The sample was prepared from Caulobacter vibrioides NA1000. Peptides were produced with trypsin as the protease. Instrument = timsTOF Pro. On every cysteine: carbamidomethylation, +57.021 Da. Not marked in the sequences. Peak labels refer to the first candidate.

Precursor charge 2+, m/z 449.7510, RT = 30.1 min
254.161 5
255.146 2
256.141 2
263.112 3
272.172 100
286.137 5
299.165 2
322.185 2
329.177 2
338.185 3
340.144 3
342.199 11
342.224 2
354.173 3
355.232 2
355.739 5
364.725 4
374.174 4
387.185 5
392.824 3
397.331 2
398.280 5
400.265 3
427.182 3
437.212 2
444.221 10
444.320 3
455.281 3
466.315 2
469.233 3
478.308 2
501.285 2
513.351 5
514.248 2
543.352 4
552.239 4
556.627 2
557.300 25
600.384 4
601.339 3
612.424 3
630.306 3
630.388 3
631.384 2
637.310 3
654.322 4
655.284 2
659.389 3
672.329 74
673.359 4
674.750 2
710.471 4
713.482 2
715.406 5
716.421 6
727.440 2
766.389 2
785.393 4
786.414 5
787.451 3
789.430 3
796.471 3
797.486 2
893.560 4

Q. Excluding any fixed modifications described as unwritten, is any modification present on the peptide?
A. No, none.

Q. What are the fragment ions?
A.
254.16  y2-H2O
255.15  y2-NH3
272.17  y2
286.14  int(DLG)
342.20  b3
444.22  y4
455.28  b4
557.30  y5
654.32  y6-H2O
672.33  y6

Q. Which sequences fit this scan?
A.
  LLDLGDPR [0.95]

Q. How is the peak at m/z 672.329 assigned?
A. Assignment for m/z 672.329: y6, i.e. the last 6 residues (DLGDPR), charge 1+.